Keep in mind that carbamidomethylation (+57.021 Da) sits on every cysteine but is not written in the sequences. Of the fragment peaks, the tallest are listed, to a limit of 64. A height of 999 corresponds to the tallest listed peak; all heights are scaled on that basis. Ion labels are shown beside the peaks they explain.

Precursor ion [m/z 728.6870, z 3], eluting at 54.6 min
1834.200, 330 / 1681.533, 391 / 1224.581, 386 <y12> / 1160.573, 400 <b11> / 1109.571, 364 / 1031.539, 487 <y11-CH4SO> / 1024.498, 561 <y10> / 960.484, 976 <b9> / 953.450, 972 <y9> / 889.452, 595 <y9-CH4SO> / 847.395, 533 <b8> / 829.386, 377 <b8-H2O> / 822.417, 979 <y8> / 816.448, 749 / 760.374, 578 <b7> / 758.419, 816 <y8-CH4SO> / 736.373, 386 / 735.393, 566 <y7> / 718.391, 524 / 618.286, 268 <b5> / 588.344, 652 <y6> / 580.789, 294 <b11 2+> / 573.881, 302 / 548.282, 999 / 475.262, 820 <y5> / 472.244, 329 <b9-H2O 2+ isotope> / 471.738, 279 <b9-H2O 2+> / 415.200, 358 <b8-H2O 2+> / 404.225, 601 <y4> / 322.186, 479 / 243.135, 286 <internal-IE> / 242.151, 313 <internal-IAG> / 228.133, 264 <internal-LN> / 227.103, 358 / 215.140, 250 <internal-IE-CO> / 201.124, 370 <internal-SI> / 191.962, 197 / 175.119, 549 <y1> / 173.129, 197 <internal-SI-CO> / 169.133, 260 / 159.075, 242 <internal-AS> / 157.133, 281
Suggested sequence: M(+15.99)KDLNAASIEAAMSM(+15.99)IAGTAR, probability 0.99
Modified residues: oxidation on M1 and oxidation on M15
Formula: C88H154N26O32S3
Precursor error: +0.3 ppm
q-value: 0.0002
Source protein: Large ribosomal subunit protein uL11 (rplK, B0MHB0)
Location: 113-133
Taxon: Anaerostipes caccae
Precursor neutral mass: 2183.039 Da
Order taken from the database: M1-N5, E10-A11, G18-A20

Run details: Species listed for the study: Anaerostipes caccae and Pseudoramibacter alactolyticus. Experimental condition: material: cells; time: mid-exponential phase. Proteins were digested with trypsin. The spectra come from Q Exactive, and fragmentation was by HCD.